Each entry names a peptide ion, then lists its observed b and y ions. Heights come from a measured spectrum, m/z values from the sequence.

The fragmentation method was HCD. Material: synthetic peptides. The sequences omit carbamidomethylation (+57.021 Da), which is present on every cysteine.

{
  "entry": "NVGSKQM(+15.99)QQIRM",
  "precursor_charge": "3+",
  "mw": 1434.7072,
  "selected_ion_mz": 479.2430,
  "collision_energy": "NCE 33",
  "mz": [950.455,822.396,675.361,661.339,611.805,583.294,547.302,539.778,419.243,306.159,214.119,210.125,150.058],
  "int": [21,20,16,6,100,13,25,21,21,20,19,2,31],
  "label": ["y7","y6","y5","y11(2+)","y10(2+)","y9(2+)","y4","y8(2+)","y3","y2","b2","y3(2+)","y1"]
}

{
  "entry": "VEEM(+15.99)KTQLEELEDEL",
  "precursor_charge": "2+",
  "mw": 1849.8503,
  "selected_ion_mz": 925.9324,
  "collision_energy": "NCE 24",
  "mz": [1719.763,1622.747,1590.720,1493.704,1475.693,1346.669,1233.567,1218.574,1117.526,1104.524,989.467,975.482,876.383,862.398,860.385,811.877,795.864,747.341,738.350,734.339,673.838,633.291,618.298,617.287,552.766,505.214,376.171,358.161,261.145,229.118,132.102],
  "int": [3,7,17,7,35,56,52,5,6,61,15,62,38,38,89,20,100,38,45,23,43,23,46,74,10,60,45,59,24,46,7],
  "label": ["b14","y13","b13","y12","b12","y11","b10","y10","y9","b9","y8","b8","y7","b7","b14(2+)","y13(2+)","b13(2+)","y6","b12(2+)","b6","y11(2+)","b5","y5","b10(2+)","b9(2+)","y4","y3","b3","y2","b2","y1"]
}

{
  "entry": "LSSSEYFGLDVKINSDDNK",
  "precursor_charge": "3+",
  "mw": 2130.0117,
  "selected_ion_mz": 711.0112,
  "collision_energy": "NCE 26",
  "mz": [1464.733,1317.664,1147.559,1032.532,1009.471,965.955,933.464,922.439,878.923,814.402,805.369,732.870,692.285,659.336,630.825,578.242,574.283,516.770,504.230,491.210,467.235,376.183,261.156,201.123,147.113],
  "int": [2,8,7,9,65,100,8,36,26,48,12,42,7,28,5,5,5,12,3,2,5,5,16,33,7],
  "label": ["y13","y12","y10","y9","y18(2+)","y17(2+)","y8","y16(2+)","y15(2+)","y14(2+)","y7","y13(2+)","y6","y12(2+)","y11(2+)","y5","y10(2+)","y9(2+)","b5","y4","y8(2+)","y3","y2","b2","y1"]
}

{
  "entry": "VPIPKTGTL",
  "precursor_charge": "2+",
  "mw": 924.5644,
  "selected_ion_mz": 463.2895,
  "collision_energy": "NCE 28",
  "mz": [826.503,729.451,616.366,519.314,413.755,391.219,365.229,310.213,308.687,197.128,132.102],
  "int": [8,14,100,2,30,1,1,5,3,20,1],
  "label": ["y8","y7","y6","y5","y8(2+)","y4","y7(2+)","b3","y6(2+)","b2","y1"]
}

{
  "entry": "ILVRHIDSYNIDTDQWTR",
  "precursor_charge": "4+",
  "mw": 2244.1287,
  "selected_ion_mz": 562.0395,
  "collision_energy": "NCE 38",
  "mz": [1211.653,1097.610,985.492,934.547,921.406,847.515,806.379,732.488,720.386,705.331,662.872,619.404,606.330,590.305,549.309,482.345,467.777,462.246,424.261,366.748,310.206,295.656,276.167,227.175,175.119],
  "int": [16,15,15,18,28,31,55,22,7,46,9,40,100,91,24,21,71,81,52,3,5,2,48,23,51],
  "label": ["b10","b9","b16(2+)","b8","y7","b7","y6","b6","b12(2+)","y5","b11(2+)","b5","b10(2+)","y4","b9(2+)","b4","b8(2+)","y3","b7(2+)","b6(2+)","b5(2+)","y4(2+)","y2","b2","y1"]
}